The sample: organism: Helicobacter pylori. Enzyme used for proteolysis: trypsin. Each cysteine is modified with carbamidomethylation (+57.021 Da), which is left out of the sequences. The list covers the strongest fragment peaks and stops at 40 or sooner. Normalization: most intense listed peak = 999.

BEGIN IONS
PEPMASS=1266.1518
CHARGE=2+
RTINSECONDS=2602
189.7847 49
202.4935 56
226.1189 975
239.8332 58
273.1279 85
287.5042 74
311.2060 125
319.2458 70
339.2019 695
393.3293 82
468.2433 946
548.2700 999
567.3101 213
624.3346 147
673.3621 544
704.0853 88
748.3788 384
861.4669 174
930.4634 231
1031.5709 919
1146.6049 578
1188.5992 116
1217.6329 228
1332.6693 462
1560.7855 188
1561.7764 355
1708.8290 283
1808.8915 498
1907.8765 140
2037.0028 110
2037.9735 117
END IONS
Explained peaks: y5 548.2700, y7 748.3788, y8 861.4669, y10 1031.5709, y11 1146.6049, y12 1217.6329, y13 1332.6693, y15 1560.7855, y17 1808.8915, y19 2037.0028, b6 624.3346, internal PQ 226.1189, internal PQI 339.2019, internal PQIE 468.2433, internal PQIEV 567.3101, y15 13C 1561.7764
Assignment: GVPQIEVTFDIDAN(deam)GILTVSAQDK, probability 90%
Modifications: deamidation on N14 | Calculated mass: 2530.2803 Da | Error: +3.5 ppm | Share of listed intensity explained: 79% | Cleavages seen: 11 of 23 | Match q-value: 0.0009 | Neutral mass: 2530.289 Da | Residues whose order the peaks leave open: G1-I5, T8-F9, D10-I11, G15-I16, T18-V19, S20-K24